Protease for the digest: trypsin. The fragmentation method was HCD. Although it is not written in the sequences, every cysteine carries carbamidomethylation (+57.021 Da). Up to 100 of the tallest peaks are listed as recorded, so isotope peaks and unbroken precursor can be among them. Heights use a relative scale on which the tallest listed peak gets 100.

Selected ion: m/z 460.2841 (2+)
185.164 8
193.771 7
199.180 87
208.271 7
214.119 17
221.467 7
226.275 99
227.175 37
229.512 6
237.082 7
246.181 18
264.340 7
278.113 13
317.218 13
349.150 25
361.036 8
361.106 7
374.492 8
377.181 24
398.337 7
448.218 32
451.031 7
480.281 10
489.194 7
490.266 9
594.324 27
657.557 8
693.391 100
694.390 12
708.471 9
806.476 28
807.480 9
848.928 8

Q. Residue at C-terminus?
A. Lysine, written K.

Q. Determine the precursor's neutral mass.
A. The neutral mass is 918.554 Da, from (m/z − 1.00728) × 2.

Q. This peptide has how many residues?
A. Length: 8 residues.

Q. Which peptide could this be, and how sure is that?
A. LLVNYAVK [99%]

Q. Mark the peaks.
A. 199.180 a2, 214.119 internal-VN, 227.175 b2, 246.181 y2, 278.113 internal-NY, 317.218 y3, 349.150 internal-NYA, 377.181 internal-VNY, 448.218 internal-VNYA, 480.281 y4, 490.266 internal-LVNY, 594.324 y5, 693.391 y6, 694.390 y6 13C, 806.476 y7, 807.480 y7 13C